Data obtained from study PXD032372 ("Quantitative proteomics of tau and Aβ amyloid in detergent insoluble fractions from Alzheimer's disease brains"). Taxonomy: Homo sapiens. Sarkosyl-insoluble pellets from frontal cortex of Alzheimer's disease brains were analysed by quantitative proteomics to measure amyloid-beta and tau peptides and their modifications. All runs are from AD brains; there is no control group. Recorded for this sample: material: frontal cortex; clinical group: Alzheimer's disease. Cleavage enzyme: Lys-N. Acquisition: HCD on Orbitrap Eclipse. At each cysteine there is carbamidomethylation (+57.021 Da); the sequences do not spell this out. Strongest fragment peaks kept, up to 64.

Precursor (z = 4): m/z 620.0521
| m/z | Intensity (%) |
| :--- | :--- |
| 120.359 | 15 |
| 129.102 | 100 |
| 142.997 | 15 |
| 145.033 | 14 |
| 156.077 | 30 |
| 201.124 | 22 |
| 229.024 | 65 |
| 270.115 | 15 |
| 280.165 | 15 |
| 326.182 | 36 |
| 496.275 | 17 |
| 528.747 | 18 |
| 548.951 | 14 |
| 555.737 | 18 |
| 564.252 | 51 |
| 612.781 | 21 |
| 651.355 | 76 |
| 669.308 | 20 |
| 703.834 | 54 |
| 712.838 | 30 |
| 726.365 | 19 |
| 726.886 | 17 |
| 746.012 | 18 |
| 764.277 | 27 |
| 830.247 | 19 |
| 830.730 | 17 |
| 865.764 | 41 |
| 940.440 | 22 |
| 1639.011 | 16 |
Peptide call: KISEDSN[+0.9840]HGSAPLSLSSDPGKVNH
Confidence: fair
Marked peaks: 156.077 (y1) | 270.115 (y2) | 651.355 (y6) | 326.182 (y6++) | 940.440 (y9) | 746.012 (y22+++) | 564.252 (b11++) | 612.781 (b12++) | 669.308 (b13++) | 712.838 (b14++) | 555.737 (b11-NH3++) | 703.834 (b14-H2O++) | 201.124 (int(IS))